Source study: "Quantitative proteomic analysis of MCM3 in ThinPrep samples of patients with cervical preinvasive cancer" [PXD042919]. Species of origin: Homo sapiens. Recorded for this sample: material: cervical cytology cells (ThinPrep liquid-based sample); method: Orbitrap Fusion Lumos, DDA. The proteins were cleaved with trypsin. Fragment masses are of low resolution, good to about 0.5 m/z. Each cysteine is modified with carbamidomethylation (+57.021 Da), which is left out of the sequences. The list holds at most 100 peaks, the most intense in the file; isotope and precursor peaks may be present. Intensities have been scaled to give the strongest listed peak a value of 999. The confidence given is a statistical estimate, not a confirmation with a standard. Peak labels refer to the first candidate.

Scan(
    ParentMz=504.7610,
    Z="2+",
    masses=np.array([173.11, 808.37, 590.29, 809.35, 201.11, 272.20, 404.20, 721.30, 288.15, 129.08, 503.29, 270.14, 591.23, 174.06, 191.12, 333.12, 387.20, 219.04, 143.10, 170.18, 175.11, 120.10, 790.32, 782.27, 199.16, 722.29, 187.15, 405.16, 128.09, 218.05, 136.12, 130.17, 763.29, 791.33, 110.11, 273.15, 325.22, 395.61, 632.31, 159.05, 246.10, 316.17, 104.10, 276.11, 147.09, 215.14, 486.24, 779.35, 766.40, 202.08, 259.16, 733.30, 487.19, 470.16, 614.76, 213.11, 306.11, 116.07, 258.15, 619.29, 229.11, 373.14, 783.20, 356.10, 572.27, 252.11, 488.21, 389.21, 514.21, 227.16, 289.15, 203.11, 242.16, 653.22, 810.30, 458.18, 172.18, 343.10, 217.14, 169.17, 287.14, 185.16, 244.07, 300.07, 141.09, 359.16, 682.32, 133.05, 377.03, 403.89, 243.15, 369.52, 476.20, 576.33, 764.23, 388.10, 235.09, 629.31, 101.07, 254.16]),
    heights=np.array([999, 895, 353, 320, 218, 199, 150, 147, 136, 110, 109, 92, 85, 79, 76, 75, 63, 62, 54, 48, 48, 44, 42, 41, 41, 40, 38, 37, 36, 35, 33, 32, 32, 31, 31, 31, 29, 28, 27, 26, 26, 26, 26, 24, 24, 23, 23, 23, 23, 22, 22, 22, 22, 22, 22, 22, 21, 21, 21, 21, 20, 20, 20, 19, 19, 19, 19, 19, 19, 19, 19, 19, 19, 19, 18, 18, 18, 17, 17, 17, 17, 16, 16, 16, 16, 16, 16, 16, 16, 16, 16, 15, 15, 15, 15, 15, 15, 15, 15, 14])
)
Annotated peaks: 104.10 is imm M | 173.11 is a2+ | 201.11 is b2+ | 258.15 is y2-H2O+ | 259.16 is y2-NH3+ | 270.14 is b3-H2O+ | 276.11 is y2+ | 288.15 is b3+ | 316.17 is y3-NH3+ | 333.12 is y3+ | 387.20 is y4-NH3+ | 388.10 is y4-NH3+ 13C | 404.20 is y4+ | 405.16 is y4+ 13C | 486.24 is y5-NH3+ | 590.29 is y6+ | 591.23 is y6+ 13C | 721.30 is y7+ | 722.29 is y7+ 13C | 733.30 is b8+ | 790.32 is y8-H2O+ | 808.37 is y8+ | 809.35 is y8+ 13C
Rank 1: SISMSVAGSR(+14.02)
Reliability: 80%
Runners-up: other (20%)
Neutral mass: 1007.507 Da